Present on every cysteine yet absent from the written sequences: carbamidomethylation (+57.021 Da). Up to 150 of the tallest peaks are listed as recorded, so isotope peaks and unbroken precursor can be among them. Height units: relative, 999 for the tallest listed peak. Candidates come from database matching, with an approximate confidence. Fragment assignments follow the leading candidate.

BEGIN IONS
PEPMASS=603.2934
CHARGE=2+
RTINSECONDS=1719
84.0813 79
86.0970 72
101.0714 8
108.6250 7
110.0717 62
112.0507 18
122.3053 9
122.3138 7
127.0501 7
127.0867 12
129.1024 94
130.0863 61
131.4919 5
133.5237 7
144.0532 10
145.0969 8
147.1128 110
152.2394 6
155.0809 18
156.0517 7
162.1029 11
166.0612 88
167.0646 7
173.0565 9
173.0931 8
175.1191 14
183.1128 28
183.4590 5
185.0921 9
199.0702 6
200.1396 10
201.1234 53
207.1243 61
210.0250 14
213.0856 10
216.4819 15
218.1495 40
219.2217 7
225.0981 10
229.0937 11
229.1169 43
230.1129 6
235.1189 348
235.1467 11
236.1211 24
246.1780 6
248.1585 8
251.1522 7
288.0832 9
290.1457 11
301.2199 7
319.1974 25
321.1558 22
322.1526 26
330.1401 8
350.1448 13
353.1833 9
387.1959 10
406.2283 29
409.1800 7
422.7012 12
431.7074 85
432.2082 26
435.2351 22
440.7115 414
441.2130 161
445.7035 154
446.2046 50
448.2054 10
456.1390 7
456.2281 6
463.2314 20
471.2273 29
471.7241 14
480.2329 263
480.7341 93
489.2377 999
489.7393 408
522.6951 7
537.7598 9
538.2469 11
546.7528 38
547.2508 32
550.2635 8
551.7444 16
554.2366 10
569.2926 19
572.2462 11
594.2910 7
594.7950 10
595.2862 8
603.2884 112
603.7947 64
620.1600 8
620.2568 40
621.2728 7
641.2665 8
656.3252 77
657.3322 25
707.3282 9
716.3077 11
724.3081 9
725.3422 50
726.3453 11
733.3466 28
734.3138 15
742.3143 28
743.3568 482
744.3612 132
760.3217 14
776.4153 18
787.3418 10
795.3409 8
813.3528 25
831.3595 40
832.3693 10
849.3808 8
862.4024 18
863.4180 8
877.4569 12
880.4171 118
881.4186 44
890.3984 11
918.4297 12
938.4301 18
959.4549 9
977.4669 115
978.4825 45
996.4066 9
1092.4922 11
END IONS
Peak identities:
mz,ion
147.1128,y1 +K
218.1495,y2 +A
319.1974,y3 +T
406.2283,y4 +S
569.2926,y5 +Y
656.3252,y6 +S
743.3568,y7 +S
880.4171,y8 +H
440.7115,y8(2+)
977.4669,y9 +P
489.2377,y9(2+)
1092.4922,y10 +D
546.7528,y10(2+)
229.1169,b2 +LD
463.2314,b4 +PH
550.2635,b5 +S
129.1024,y1-H2O
130.0863,y1-NH3
200.1396,y2-H2O
725.3422,y7-H2O
862.4024,y8-H2O
431.7074,y8-H2O(2+)
959.4549,y9-H2O
480.2329,y9-H2O(2+)
201.1234,a2
435.2351,a4
594.2910,p-H2O(2+)
145.0969,internal TA-CO
155.0809,internal TA-H2O
173.0931,internal TA
185.0921,internal DP-CO
207.1243,internal PH-CO
213.0856,internal DP
225.0981,internal HS
235.1189,internal PH
322.1526,internal PHS
350.1448,internal DPH
409.1800,internal PHSS
572.2462,internal PHSSY
84.0813,immonium K-NH3
86.0970,immonium L/I
110.0717,immonium H
236.1211,internal PH+i
432.2082,y8-H2O(2+)+i
441.2130,y8(2+)+i
480.7341,y9-H2O(2+)+i
489.7393,y9(2+)+i
547.2508,y10(2+)+i
594.7950,p-H2O(2+)+i
657.3322,y6+i
726.3453,y7-H2O+i
744.3612,y7+i
881.4186,y8+i
First choice: LDPHSSYSTAK (99%)
Modifications: none | Chemical formula: C52H80N14O19 | Calculated mass: 1204.5724 Da | Precursor error: -0.1 ppm | Cleavages seen: 10 of 10 | Protein match: Carboxyl-protease (ctp, D8DXM1) | Protein positions: 66-76 | Measured neutral mass: 1204.572 Da | Residues the ladder does not order: none

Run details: Organism: Segatella baroniae B14. Proteolytic enzyme: trypsin. The instrument was Q Exactive HF, and the fragmentation method was HCD.